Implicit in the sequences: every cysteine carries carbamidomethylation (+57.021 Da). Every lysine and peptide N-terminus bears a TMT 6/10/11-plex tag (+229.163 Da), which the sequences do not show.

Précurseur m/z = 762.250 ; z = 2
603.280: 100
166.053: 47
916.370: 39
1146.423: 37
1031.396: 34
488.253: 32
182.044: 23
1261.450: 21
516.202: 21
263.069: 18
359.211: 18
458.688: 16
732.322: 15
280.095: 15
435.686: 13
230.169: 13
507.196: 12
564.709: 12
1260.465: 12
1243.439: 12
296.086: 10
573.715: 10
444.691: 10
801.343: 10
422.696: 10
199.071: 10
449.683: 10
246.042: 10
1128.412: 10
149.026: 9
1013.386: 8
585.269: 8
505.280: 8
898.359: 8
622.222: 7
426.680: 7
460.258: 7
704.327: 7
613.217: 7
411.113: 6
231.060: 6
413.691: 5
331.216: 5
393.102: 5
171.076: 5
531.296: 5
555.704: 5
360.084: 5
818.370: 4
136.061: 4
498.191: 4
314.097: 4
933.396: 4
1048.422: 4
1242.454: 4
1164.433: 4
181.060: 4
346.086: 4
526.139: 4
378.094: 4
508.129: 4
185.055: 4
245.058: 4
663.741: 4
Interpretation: EEDES[+79.9663]DDDNM[+15.9949] [secure]
Modifications: phosphorylation on S5 and oxidation on M10 | Theoretical neutral mass: 1522.4857 Da | Matched intensity: 55% | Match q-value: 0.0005 | Protein match: Proteasome subunit alpha type-3 (PSMA3, P25788) | Protein's organism: Homo sapiens
Fragment annotation:
166.053 → y1
280.095 → y2
359.211 → b1
488.253 → b2
603.280 → b3
732.322 → b4
263.069 → y2-NH3
378.094 → y3-NH3
585.269 → b3-H2O
801.343 → b5-H3PO4
916.370 → b6-H3PO4
1031.396 → b7-H3PO4
1146.423 → b8-H3PO4
1260.465 → b9-H3PO4
331.216 → a1
460.258 → a2
704.327 → a4
231.060 → internal-DD
346.086 → internal-DDD
230.169 → tag ion

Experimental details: Species of origin: Homo sapiens. Sample conditions: material: cells; medium: IMDM with GlutaMAX and 10% fetal bovine serum; extract: pSer/pThr phosphopeptides (Ti4+-IMAC). The peptides result from digestion with trypsin. Instrument used: Q Exactive Plus. Fragmentation used: HCD.